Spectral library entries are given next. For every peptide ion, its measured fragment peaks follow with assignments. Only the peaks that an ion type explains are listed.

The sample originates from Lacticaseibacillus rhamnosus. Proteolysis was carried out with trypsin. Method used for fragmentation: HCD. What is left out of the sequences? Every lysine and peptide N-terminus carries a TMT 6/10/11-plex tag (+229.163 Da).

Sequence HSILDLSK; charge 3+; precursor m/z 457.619
173.13   4 [SI-CO internal] | 183.11   2 [SI-H2O internal] | 184.12   5 [b1^2] | 201.12   17 [SI internal] | 218.63   5 [b2-H2O^2] | 227.63   14 [b2^2] |
229.12   7 [LD internal] | 230.17   17 [cleaved tag] | 232.16   2 [y2^2] | 275.17   7 [b3-H2O^2] | 284.18   10 [b3^2] | 288.70   1 [y3^2] |
339.23   2 [a1] | 340.72   4 [b4^2] | 342.20   1 [ILD internal] | 367.23   21 [b1] | 376.28   31 [y1] | 389.23   2 [b5-H2O^2] |
398.23   32 [b5^2] | 426.27   3 [a2] | 436.25   16 [b2-H2O] | 445.30   2 [y2-H2O] | 454.26   56 [b2] | 463.31   100 [y2] |
539.35   8 [a3] | 549.33   11 [b3-H2O] | 558.38   1 [y3-H2O] | 567.35   35 [b3] | 576.39   29 [y3] | 673.41   4 [y4-H2O] |
680.43   5 [b4] | 691.42   40 [y4] | 786.49   2 [y5-H2O] | 795.46   30 [b5] | 804.50   10 [y5]
How sure: firm, 99%

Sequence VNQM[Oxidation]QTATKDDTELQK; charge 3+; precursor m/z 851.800
230.17   13 [cleaved tag] | 301.24   5 [a1] | 329.24   5 [b1] | 376.28   5 [y1] | 443.28   2 [b2] | 504.34   3 [y2] |
543.34   3 [a3] | 571.34   2 [b3] | 617.42   3 [y3] | 717.91   2 [y8^2] | 746.46   2 [y4] | 768.44   2 [y9^2] |
796.43   3 [b10^2] | 803.96   2 [y10^2] | 830.47   100 [precursor-CH4SO^3] | 845.79   2 [precursor-H2O^3] | 846.13   4 [precursor-NH3^3] | 847.52   5 [y5] |
853.94   3 [b11^2] | 854.45   4 [b11^2 13C] | 918.51   2 [y12^2] | 962.53   4 [y6] | 1077.56   2 [y7] | 1081.08   6 [y15-CH4SO^2] |
1113.08   1 [y15^2] | 1113.58   2 [y15^2 13C]
How sure: firm, 99%

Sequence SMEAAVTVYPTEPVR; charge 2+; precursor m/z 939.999
175.12   55 [y1] | 230.17   100 [cleaved tag] | 317.20   40 [b1] | 354.21   35 [y3-NH3] | 371.24   38 [y3] | 577.29   65 [b3] |
648.32   64 [b4] | 698.39   55 [y6] | 719.36   52 [b5] | 818.43   85 [b6] | 861.45   39 [y7] | 919.48   42 [b7] |
960.51   52 [y8] | 1061.56   43 [y9] | 1181.60   49 [b9] | 1231.67   38 [y11] | 1302.70   52 [y12] | 1562.78   31 [y14]
How sure: firm, 99%